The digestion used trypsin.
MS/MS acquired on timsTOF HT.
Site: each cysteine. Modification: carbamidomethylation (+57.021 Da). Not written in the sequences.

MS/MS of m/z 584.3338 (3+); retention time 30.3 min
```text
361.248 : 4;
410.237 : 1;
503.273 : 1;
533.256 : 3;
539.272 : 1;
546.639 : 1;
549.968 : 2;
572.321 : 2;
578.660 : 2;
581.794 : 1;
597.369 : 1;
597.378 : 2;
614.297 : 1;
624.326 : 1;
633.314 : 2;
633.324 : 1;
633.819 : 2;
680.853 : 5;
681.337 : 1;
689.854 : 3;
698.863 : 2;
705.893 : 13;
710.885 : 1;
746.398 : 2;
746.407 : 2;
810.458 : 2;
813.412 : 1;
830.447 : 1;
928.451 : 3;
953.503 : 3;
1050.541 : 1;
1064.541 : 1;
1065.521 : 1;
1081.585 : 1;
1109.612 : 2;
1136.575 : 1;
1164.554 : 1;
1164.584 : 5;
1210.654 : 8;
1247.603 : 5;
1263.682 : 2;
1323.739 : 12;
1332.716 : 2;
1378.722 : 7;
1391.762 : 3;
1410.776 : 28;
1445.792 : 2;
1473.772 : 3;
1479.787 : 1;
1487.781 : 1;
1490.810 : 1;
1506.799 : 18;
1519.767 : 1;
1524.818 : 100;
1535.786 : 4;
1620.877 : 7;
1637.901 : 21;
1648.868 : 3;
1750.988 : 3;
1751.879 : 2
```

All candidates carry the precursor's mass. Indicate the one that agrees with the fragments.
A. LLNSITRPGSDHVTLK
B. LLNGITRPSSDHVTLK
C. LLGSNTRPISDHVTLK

The answer is A.

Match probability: 0.99
Labelled peaks:
361.248  y3
597.369  y5
953.503  y9
1109.612  y10
1210.654  y11
1323.739  y12
1410.776  y13
705.893  y13++
1524.818  y14
1637.901  y15
546.639  y15+++
746.398  b14++
1506.799  y14-H2O
1620.877  y15-NH3
810.458  y15-H2O++
410.237  b4-H2O
1473.772  b14-H2O
578.660  precursor-NH3+++
1750.988  precursor